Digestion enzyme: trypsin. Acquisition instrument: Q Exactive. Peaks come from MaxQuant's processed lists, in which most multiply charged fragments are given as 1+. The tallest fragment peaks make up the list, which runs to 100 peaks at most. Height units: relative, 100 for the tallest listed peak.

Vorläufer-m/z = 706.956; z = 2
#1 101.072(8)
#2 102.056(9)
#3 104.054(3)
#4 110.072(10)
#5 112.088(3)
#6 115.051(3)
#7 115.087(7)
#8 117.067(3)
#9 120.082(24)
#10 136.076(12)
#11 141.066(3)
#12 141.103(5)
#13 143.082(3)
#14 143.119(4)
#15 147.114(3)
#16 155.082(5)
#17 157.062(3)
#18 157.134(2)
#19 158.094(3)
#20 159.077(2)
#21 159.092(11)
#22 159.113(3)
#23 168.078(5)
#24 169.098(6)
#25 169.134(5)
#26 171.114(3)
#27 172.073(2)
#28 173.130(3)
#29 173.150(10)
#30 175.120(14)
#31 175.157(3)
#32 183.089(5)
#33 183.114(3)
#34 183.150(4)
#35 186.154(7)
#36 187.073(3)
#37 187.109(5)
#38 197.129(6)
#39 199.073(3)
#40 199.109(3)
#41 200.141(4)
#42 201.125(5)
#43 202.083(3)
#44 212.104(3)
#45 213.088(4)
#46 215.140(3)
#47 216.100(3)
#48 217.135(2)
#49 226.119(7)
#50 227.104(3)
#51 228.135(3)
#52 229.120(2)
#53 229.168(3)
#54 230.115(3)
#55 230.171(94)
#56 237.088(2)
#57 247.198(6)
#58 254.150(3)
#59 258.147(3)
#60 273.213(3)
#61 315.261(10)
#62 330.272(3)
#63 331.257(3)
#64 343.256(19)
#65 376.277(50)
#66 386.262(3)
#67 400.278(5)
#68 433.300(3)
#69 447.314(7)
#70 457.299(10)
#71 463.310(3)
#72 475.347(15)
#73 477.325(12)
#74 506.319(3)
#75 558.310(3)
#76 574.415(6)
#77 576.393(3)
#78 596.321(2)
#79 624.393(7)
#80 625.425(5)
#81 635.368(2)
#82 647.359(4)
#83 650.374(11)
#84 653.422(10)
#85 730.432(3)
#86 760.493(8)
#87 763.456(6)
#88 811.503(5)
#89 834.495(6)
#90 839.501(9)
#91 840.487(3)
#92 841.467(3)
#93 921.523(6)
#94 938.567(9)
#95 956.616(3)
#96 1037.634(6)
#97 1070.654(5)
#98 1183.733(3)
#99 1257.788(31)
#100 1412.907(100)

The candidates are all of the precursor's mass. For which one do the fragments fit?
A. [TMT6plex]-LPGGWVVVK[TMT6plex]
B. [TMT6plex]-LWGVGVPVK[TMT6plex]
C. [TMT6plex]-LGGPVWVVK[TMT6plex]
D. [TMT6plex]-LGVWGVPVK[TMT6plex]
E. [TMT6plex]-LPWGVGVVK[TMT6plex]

Choice C ([TMT6plex]-LGGPVWVVK[TMT6plex]). The b and y ion matches total 8 for A, 6 for B, 13 for C, 7 for D and 8 for E.

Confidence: 99%
Assignments: 159.092 imm(W); 212.104 GGP internal; 230.171 tag ion; 254.150 GPV internal; 315.261 a1; 343.256 b1; 376.277 y1; 400.278 b2; 457.299 b3; 475.347 y2; 574.415 y3; 625.425 a5; 653.422 b5; 760.493 y4; 811.503 a6; 839.501 b6; 938.567 b7; 956.616 y6; 1037.634 b8; 1070.654 y8; 1412.907 p